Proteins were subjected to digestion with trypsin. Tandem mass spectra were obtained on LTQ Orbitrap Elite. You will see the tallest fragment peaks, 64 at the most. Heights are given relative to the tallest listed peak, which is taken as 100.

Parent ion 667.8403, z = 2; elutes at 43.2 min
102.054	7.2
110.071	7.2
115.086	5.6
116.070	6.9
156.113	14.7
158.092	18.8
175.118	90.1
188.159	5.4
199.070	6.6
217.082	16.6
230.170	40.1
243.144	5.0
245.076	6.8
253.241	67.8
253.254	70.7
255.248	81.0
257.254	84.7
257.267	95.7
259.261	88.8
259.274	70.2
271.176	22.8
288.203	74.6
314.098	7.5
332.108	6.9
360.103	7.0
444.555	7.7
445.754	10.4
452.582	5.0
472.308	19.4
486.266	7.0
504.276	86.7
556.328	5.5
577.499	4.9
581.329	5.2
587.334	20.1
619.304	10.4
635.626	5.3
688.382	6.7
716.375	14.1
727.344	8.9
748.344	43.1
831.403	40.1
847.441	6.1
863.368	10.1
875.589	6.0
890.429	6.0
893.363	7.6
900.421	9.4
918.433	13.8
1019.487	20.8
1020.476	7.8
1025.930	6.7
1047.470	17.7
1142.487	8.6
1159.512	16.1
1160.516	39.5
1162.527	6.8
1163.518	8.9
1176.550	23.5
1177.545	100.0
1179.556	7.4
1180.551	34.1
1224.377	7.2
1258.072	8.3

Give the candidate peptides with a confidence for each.
  NK[TMT6plex]DEDSELR: almost certain

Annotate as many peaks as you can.
175.12 → y1
288.20 → y2
504.28 → y4
619.30 → y5
748.34 → y6
863.37 → y7
472.31 → b2
587.33 → b3
716.38 → b4
831.40 → b5
918.43 → b6
1047.47 → b7
158.09 → y1-NH3
271.18 → y2-NH3
486.27 → y4-H2O
900.42 → b6-H2O
688.38 → a4
1019.49 → a7
314.10 → internal-EDS-H2O
332.11 → internal-EDS
360.10 → internal-DED
102.05 → immonium E
230.17 → intact tag

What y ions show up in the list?
y1, y2, y4, y5, y6 and y7.